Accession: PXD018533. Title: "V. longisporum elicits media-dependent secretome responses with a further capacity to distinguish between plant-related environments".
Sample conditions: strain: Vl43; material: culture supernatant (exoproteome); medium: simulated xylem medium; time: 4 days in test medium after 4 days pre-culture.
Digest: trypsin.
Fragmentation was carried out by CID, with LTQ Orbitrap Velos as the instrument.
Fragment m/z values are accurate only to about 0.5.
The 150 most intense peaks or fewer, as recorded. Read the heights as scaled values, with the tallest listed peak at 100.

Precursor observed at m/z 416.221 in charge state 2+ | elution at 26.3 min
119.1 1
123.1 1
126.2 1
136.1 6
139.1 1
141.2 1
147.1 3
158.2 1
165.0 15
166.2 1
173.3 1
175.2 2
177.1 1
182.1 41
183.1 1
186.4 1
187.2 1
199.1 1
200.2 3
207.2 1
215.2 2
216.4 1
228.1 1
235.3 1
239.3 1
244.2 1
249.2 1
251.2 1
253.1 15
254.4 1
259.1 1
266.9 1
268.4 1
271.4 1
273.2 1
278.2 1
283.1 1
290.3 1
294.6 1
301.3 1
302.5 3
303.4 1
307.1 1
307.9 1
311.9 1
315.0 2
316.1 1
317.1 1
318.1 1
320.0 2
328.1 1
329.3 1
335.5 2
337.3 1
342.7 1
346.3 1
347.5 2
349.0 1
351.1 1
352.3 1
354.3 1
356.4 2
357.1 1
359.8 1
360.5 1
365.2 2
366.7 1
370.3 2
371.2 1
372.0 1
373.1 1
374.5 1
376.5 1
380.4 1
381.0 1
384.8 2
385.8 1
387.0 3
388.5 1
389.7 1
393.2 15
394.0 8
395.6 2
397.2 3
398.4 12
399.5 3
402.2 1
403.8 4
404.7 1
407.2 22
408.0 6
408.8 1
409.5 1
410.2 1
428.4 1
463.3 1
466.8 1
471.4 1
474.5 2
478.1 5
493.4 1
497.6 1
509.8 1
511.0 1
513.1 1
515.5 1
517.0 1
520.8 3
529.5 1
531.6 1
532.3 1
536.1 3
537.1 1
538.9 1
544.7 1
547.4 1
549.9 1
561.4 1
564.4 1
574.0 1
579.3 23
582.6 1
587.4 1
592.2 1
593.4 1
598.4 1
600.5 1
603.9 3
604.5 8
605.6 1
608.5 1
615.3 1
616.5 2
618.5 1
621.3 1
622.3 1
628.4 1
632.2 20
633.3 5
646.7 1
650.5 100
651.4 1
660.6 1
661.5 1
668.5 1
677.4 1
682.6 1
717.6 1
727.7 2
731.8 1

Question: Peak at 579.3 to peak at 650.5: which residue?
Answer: A difference of 71.2 is observed; it matches alanine (A), residue mass 71.0.

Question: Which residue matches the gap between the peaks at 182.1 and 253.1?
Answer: The gap equals 71.0 and corresponds to alanine (A), which has a residue mass of 71.0.

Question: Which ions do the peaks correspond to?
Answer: 182.1 = y1 | 253.1 = y2 | 604.5 = y5 | 365.2 = b3 | 579.3 = b5 | 650.5 = b6 | 165.0 = y1-NH3 | 632.2 = b6-H2O | 200.2 = a2 | 407.2 = precursor-H2O++ | 136.1 = imm Y | 605.6 = y5 M+1 | 651.4 = b6 M+1

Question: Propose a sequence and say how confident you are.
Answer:
* NIHITAY (99%)

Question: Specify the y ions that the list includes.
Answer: y1, y2 and y5.

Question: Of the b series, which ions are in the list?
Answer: b3, b5 and b6.

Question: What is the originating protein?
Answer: NADP-dependent oxidoreductase domain-containing protein (BN1723_013706, A0A0G4LV07), residues 305 to 311 (other genes whose proteins hold it: 5).

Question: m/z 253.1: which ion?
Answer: mz=253.1; ion=y2; description=the last 2 residues (AY), charge 1+